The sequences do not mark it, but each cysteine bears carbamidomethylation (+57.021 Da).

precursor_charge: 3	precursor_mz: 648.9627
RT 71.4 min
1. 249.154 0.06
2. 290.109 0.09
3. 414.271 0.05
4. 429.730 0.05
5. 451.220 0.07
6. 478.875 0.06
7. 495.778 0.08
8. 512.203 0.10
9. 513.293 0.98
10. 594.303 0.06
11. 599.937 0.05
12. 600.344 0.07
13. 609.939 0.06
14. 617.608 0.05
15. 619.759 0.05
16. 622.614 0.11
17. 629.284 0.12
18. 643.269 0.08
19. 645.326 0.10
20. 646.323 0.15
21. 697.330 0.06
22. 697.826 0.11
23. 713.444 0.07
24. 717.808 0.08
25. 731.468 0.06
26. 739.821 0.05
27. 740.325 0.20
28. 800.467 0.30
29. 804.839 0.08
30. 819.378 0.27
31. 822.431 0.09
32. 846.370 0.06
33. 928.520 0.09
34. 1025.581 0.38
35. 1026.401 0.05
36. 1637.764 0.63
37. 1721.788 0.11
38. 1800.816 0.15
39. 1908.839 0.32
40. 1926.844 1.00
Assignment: GSYPFICSFPGHVAM[Oxidation]MK
Chance of being right: 0.35
Alternative assignments: GSYPFICSFPGHVAMM[Oxidation]K (prob. 0.25)
Positional isomers that this scan does not fully resolve.
Measured neutral mass: 1943.866 Da
Fragment assignments (top candidate):
- 697.330: y12(2+)
- 1637.764: y14 +PF
- 819.378: y14(2+)
- 1800.816: y15 +Y
- 822.431: y8-CH4SO
- 290.109: b3-H2O

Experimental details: The sample is from Flavobacterium johnsoniae. Sample conditions: medium: CYE medium. Protein digestion was performed with trypsin. MS used: timsTOF Pro.